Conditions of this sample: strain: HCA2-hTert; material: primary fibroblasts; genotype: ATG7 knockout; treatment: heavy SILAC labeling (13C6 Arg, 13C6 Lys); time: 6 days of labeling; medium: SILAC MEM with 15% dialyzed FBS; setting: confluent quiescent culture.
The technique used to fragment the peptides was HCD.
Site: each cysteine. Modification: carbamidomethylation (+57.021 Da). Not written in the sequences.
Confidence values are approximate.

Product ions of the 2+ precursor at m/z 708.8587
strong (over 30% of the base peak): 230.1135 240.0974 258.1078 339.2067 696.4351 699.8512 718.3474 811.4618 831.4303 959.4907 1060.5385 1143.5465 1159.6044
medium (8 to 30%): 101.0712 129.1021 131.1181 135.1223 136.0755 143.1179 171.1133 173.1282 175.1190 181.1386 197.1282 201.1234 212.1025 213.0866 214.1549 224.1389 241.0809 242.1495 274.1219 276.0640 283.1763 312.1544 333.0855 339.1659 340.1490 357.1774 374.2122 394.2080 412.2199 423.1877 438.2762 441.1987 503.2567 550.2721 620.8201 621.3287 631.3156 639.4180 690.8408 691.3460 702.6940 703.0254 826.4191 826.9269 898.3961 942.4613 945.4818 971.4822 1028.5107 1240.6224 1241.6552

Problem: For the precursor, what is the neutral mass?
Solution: 1415.703 Da [(m/z − 1.00728) × 2].

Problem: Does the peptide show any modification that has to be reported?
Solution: No, none.

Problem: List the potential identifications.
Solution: QEVTQLSQEAQR
Confidence in the match: very strong

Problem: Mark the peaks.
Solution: 101.0712 a1, 173.1282 int VT-CO, 175.1190 y1, 201.1234 int VT, 214.1549 int QL-CO, 230.1135 a2, 240.0974 b2-H2O, 241.0809 b2-NH3, 242.1495 int QL, 258.1078 b2, 339.1659 b3-H2O, 340.1490 b3-NH3, 357.1774 b3, 374.2122 y3, 441.1987 b4-NH3, 503.2567 y4, 631.3156 y5, 699.8512 prec-H2O++, 718.3474 y6, 831.4303 y7, 942.4613 y8-NH3, 959.4907 y8, 1060.5385 y9, 1159.6044 y10